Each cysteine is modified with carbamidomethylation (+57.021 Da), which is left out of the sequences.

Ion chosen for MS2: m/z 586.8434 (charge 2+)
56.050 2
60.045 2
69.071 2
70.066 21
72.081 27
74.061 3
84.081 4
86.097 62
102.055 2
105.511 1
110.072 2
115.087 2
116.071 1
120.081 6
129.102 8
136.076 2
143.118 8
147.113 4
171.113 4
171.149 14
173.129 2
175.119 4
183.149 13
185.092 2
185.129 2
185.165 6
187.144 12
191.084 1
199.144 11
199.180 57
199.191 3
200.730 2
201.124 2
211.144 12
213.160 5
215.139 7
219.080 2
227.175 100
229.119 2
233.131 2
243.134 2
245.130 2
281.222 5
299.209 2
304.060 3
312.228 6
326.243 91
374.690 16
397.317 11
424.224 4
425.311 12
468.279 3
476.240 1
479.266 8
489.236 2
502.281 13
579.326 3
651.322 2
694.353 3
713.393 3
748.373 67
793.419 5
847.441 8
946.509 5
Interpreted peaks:
175.12 y1 +R
651.32 y6
748.37 y7 +P
374.69 y7^2+
847.44 y8 +V
424.22 y8^2+
946.51 y9 +V
227.18 b2 +LI
326.24 b3 +V
425.31 b4 +V
199.18 a2
397.32 a4
171.15 int VV-CO
185.17 int IV-CO
199.14 int VV
213.16 int IV
245.13 int PF
312.23 int IVV
60.05 imm S
70.07 imm P
72.08 imm V
86.10 imm L/I
120.08 imm F
Interpretation: LIVVPFNGASR
Certainty: 0.99
Modifications: none | Molecular formula: C54H89N15O14 | Calculated monoisotopic mass: 1171.6713 Da | Precursor mass error: +0.8 ppm | Organism: Cryptococcus neoformans | Observed mass: 1171.672 Da

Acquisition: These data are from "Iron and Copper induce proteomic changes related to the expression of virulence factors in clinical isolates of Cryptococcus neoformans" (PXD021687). Organism(s): Cryptococcus neoformans VNI. Sample conditions: strain: clinical isolate 2807 (VNI); material: cytoplasmic protein extract of yeast cells; medium: minimal medium. Protein cleavage by trypsin. Recorded on Q Exactive HF.